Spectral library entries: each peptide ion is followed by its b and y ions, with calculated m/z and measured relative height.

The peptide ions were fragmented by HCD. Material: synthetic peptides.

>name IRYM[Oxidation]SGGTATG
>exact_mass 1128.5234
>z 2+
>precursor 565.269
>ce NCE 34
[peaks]
mz=177.087, ab=999, ann=y2+
mz=248.124, ab=50, ann=y3+
mz=270.192, ab=80, ann=b2+
mz=362.676, ab=50, ann=b6++
mz=391.187, ab=20, ann=b7++
mz=433.256, ab=20, ann=b3+
mz=441.711, ab=140, ann=b8++
mz=477.229, ab=50, ann=b9++
mz=527.753, ab=110, ann=b10++
mz=580.291, ab=150, ann=b4+
mz=667.323, ab=80, ann=b5+
mz=724.345, ab=110, ann=b6+
mz=781.366, ab=240, ann=b7+
mz=882.414, ab=450, ann=b8+
mz=953.451, ab=589, ann=b9+
END

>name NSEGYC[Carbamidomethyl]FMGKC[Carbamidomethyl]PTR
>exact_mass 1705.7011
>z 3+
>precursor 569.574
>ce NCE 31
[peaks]
mz=175.119, ab=90, ann=y1+
mz=202.082, ab=210, ann=b2+
mz=331.125, ab=60, ann=b3+
mz=359.687, ab=80, ann=y6++
mz=373.219, ab=240, ann=y3+
mz=425.207, ab=70, ann=y7++
mz=498.741, ab=160, ann=y8++
mz=533.250, ab=310, ann=y4+
mz=578.757, ab=490, ann=y9++
mz=660.288, ab=200, ann=y10++
mz=661.345, ab=50, ann=y5+
mz=688.799, ab=999, ann=y11++
mz=718.366, ab=490, ann=y6+
mz=753.320, ab=380, ann=y12++
mz=796.836, ab=240, ann=y13++
mz=849.407, ab=270, ann=y7+
mz=996.475, ab=260, ann=y8+
mz=1156.506, ab=100, ann=y9+
END

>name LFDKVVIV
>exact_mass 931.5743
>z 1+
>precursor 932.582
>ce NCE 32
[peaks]
mz=261.160, ab=100, ann=b2+
mz=376.187, ab=180, ann=b3+
mz=504.282, ab=360, ann=b4+
mz=603.350, ab=999, ann=b5+
mz=702.419, ab=679, ann=b6+
mz=815.503, ab=310, ann=b7+
END